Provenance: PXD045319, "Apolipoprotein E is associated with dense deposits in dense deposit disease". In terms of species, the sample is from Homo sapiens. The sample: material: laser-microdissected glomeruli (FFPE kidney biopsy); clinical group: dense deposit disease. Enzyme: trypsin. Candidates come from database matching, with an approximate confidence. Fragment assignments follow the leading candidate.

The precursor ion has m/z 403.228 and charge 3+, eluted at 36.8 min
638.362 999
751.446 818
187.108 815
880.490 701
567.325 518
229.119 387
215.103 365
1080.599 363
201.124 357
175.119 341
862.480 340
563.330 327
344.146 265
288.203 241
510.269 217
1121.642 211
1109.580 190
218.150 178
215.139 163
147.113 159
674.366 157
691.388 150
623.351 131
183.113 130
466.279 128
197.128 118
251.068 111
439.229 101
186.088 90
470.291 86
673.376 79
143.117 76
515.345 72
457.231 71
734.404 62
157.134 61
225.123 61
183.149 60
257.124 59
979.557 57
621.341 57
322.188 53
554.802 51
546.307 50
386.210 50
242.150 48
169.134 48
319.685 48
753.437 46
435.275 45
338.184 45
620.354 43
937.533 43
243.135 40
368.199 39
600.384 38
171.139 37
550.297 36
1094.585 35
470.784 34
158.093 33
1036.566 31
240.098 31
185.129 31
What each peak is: 147.113 = y1 | 466.279 = y3 | 567.325 = y4 | 638.362 = y5 | 319.685 = y5 2+ | 751.446 = y6 | 880.490 = y7 | 979.557 = y8 | 1094.585 = y9 | 229.119 = b2 | 457.231 = b4 | 550.297 = y4-NH3 | 620.354 = y5-H2O | 621.341 = y5-NH3 | 862.480 = y7-H2O | 201.124 = a2 | 157.134 = int IA-CO | 185.129 = int IA | 187.108 = int DV-CO | 215.103 = int DV | 215.139 = int EI-CO | 225.123 = int EI-H2O | 243.135 = int EI | 344.146 = int DVE
Proposed sequence: LDVEIATYRK
Confidence: secure, 99%
Modifications: none
Elemental formula: C54H90N14O17
Explained intensity: 61%
Cleavages seen: 8 of 9
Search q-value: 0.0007
Order not shown by the fragments: Y8-R9